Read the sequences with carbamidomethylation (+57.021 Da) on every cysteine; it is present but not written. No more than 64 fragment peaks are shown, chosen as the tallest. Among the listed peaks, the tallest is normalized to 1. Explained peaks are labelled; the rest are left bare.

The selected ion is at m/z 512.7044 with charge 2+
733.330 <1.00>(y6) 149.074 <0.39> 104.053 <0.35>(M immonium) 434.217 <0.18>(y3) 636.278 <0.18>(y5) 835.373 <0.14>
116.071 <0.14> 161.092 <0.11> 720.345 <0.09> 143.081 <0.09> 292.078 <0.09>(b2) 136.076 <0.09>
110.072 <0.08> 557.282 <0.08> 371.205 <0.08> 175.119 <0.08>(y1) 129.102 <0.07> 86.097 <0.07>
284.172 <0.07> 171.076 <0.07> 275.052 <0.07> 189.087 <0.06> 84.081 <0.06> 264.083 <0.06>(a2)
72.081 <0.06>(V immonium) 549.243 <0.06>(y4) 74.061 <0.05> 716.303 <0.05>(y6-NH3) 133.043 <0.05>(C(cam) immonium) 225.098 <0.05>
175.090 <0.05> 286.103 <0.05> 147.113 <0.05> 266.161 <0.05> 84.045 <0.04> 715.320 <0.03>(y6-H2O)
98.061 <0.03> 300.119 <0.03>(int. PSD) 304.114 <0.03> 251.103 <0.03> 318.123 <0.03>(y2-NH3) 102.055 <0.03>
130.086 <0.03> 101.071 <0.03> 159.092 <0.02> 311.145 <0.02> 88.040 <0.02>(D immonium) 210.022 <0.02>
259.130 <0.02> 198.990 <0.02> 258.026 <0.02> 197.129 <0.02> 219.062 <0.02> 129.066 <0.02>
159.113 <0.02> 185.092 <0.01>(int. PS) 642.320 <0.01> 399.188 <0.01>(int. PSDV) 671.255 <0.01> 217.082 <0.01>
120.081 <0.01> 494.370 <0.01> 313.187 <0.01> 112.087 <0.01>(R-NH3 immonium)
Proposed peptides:
1. MCPSDVCR | 99%
Elemental formula: C38H65N13O14S3
Calculated mass: 1023.3936 Da
Cleavages seen: 5 of 7
Species: Schistosoma mansoni
Neutral mass: 1023.394 Da

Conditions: The sample under study is from Schistosoma mansoni. Sample conditions: material: esophageal fragment; time: adult, 45 days after mouse infection. Proteolysis: trypsin.